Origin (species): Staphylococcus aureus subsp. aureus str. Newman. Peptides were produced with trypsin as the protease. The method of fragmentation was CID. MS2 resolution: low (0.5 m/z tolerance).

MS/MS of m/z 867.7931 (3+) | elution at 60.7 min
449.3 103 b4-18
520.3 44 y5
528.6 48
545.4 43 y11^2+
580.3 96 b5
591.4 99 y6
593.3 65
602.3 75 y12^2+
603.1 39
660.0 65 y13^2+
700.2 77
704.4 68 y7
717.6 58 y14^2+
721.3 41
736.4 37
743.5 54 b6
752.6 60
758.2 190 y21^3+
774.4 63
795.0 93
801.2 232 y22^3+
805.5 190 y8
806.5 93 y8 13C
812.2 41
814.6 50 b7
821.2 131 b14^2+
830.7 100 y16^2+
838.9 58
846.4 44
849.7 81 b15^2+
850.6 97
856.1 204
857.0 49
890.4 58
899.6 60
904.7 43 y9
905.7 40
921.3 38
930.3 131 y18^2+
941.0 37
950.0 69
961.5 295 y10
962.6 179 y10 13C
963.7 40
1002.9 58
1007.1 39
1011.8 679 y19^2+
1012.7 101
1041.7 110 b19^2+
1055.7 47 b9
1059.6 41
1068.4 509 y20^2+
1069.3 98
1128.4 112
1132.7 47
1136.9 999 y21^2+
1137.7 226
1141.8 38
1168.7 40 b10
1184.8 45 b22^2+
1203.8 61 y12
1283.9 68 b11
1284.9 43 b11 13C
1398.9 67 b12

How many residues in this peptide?
Number of residues: 24.

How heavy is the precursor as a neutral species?
2600.357 Da = 3 × (m/z − 1.00728).

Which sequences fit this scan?
SNKHIYAQIIDDNKGVTLAQASSK 0.99

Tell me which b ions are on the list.
b5, b6, b7, b9, b10, b11, b12, b14, b15, b19 and b22.